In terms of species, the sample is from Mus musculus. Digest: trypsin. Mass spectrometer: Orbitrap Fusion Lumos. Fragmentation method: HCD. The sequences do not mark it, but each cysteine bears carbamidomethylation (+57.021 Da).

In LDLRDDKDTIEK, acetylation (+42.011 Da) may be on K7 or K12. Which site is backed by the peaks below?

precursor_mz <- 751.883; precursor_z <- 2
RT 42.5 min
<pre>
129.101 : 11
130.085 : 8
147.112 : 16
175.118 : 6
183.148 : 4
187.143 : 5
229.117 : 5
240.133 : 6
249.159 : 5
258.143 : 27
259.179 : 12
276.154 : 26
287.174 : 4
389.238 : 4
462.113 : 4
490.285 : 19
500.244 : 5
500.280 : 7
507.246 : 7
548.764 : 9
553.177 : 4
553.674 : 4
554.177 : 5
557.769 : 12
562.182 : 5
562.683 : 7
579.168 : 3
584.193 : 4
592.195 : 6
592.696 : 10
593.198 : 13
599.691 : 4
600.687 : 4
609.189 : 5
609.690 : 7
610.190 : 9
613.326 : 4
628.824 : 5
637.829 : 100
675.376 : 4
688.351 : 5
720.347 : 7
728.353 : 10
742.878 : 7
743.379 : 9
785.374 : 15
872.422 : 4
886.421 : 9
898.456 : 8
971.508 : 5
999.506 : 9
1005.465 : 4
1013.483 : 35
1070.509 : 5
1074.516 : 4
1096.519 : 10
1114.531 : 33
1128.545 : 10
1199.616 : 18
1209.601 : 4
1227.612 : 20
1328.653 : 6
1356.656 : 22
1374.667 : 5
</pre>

With the modification on K7 there is a fit to y2 at 276.154, b8 at 1013.483 and b9 at 1114.531; with it on K12 there is not. The position is K7, as in LDLRDDK(ac)DTIEK.

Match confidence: 90%
Identified fragments: y1-H2O 129.101 | y1-NH3 130.085 | y1 147.112 | b2 229.117 | y2-H2O 258.143 | y2 276.154 | y3 389.238 | y4 490.285 | int. DLRD 500.244 | b8^2 507.246 | b9-H2O^2 548.764 | b9^2 557.769 | b5 613.326 | y10-H2O^2 628.824 | y10^2 637.829 | b6 728.353 | precursor-H2O^2 742.878 | precursor-H2O^2 M+1 743.379 | y7-H2O 872.422 | b7 898.456 | y8 1005.465 | b8 1013.483 | b9-H2O 1096.519 | b9 1114.531 | a10 1199.616 | b10-H2O 1209.601 | b10 1227.612 | a11 1328.653 | b11 1356.656